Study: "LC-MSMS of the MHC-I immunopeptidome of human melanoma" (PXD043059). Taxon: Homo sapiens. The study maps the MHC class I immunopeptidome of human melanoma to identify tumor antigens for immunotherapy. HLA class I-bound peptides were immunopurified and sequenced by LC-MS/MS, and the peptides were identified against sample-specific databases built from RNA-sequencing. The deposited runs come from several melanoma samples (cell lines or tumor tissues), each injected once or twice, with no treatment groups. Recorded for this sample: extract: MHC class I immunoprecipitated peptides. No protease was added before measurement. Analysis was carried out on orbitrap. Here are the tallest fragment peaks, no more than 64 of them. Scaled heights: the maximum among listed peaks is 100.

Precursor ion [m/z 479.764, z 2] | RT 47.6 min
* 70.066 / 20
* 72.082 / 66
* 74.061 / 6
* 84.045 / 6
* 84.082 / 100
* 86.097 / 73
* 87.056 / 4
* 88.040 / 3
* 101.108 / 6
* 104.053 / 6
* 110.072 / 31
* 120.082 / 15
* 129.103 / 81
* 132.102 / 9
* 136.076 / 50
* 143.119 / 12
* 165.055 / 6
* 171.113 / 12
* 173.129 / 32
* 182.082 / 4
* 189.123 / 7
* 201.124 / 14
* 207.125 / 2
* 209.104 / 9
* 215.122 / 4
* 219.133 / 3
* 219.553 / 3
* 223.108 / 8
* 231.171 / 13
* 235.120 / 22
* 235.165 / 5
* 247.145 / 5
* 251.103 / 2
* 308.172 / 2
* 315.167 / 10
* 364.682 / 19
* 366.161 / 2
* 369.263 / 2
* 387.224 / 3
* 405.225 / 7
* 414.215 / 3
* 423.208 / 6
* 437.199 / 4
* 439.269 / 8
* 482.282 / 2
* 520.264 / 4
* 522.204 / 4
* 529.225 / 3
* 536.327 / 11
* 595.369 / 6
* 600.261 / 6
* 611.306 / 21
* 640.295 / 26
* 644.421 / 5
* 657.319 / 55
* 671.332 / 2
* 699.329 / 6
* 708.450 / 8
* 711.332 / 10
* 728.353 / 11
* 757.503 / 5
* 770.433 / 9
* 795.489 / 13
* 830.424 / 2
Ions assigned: {"132.102": "y1", "231.171": "y2", "439.269": "y4", "536.327": "y5", "830.424": "y7", "423.208": "b3", "520.264": "b4", "657.319": "b5", "728.353": "b6", "364.682": "b6^2", "414.215": "b7^2", "640.295": "b5-NH3", "711.332": "b6-NH3", "101.108": "a1", "143.119": "int(AV-CO)", "171.113": "int(AV)", "207.125": "int(PH-CO)", "209.104": "int(HA)", "235.120": "int(PH)", "308.172": "int(HAV)", "366.161": "int(MPH)", "405.225": "int(PHAV)", "437.199": "int(MPHA)", "529.225": "int(YMPH)", "70.066": "immonium P", "72.082": "immonium V", "84.082": "immonium K-NH3", "86.097": "immonium L/I", "104.053": "immonium M", "110.072": "immonium H", "136.076": "immonium Y"}
Best match: KYMPHAVL
Chance of being right: 99%
Mods: none; Formula: C45H71N11O10S; Monoisotopic mass: 957.5106 Da; Cleavages seen: 6 of 7; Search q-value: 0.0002; Protein's organism: Homo sapiens